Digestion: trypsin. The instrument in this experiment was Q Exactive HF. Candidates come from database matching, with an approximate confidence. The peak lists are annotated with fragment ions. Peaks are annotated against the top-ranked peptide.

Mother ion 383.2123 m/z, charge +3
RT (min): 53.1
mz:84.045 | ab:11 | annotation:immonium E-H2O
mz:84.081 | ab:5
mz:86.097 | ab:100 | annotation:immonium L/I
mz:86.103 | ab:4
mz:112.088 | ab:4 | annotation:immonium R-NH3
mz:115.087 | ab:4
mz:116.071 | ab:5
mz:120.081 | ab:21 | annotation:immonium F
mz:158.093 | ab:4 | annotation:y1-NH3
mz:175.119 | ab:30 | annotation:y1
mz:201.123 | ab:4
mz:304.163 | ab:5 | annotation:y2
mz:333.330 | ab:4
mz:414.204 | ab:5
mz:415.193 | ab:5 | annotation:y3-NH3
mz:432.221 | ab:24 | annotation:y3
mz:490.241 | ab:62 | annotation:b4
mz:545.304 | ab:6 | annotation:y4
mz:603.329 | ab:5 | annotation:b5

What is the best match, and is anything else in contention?
RAFDLLQER - 99%

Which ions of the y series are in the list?
y1, y2, y3 and y4.

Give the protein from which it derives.
Succinate-semialdehyde dehydrogenase (NS220_13300, A0A147EV08, Microbacterium testaceum), residues 82 to 90 (shared; other genes: 3).

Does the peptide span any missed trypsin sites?
1, C-terminal to R1.